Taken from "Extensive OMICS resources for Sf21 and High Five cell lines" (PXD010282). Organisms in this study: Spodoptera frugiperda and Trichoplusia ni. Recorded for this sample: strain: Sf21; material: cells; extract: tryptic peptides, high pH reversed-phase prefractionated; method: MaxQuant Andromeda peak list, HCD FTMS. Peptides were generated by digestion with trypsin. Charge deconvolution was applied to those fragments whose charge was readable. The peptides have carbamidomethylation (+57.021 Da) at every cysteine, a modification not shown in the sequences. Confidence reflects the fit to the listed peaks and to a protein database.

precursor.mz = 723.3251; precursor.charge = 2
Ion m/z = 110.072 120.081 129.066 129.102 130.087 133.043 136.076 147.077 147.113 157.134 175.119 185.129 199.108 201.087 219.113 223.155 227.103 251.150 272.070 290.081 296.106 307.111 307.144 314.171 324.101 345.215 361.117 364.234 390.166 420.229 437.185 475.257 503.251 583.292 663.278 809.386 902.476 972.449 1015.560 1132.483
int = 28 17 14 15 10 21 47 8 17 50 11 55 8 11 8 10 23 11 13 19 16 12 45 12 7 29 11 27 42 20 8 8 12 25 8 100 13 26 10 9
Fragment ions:
* 147.113 = y1
* 307.144 = y2
* 420.229 = y3
* 583.292 = y4
* 809.386 = y6
* 972.449 = y7
* 1132.483 = y8
* 185.129 = b2
* 314.171 = b3
* 129.102 = y1-H2O
* 130.087 = y1-NH3
* 157.134 = a2
* 199.108 = int PE-CO
* 201.087 = int AE
* 227.103 = int PE
* 272.070 = int EC-H2O
* 290.081 = int EC
* 296.106 = int CY-CO
* 324.101 = int CY
* 361.117 = int AEC
* 390.166 = int YPE
* 437.185 = int YLC
* 503.251 = int PEYL
* 663.278 = int PEYLC
* 133.043 = immonium C(cam)
* 136.076 = immonium Y
Peptide call: LAECYPEYLCK, probability 0.99
Theoretical neutral mass: 1444.6367 Da
Matched intensity: 75%
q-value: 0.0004
Source protein: N-acetylglucosamine-6-sulfatase isoform X2 (LOC118274981, A0A9R0EPD0)
Protein positions: 403-413
Organism: Spodoptera frugiperda
Neutral mass: 1444.636 Da